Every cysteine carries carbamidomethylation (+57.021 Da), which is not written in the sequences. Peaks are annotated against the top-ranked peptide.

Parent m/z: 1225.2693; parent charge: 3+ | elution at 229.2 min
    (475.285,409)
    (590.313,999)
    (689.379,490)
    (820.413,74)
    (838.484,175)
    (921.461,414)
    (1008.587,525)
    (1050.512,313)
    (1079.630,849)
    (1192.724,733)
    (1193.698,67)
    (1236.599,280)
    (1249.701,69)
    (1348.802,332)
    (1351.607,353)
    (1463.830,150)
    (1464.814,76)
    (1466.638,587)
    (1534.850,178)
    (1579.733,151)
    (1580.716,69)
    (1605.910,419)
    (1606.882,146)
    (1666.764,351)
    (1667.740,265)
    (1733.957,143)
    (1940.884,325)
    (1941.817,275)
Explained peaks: y4 (475.285); y5 +D (590.313); y6 +V (689.379); y7 +M (820.413); y8 +T (921.461); y9 +E (1050.512); y10 +W (1236.599); y11 +D (1351.607); y12 +D (1466.638); y13 +L (1579.733); y14 +S (1666.764); b8 (838.484); b10 +GL (1008.587); b11 +A (1079.630); b12 +L (1192.724); b14 +GV (1348.802); b15 +D (1463.830); b16 +A (1534.850); b17 +A (1605.910); b18 +Q (1733.957)
Putative IDs:
1. IRGLVNNAGLALGVDAAQNCSLDDWETMVDTNIK, 50%
2. LRGLVNNAGLALGVDAAQNCSLDDWETMVDTNIK, 50%
The sequence fits with Ile and with Leu.

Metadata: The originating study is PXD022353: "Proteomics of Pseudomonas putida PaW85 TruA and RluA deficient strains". Sample organism: Pseudomonas putida KT2440. The sample: strain: PaW85 (KT2440 isogenic); material: whole cells; genotype: rluA deletion; medium: M9 glucose + casamino acids; time: mid-log phase. Digestion enzyme: trypsin. The spectra were recorded on LTQ Orbitrap XL.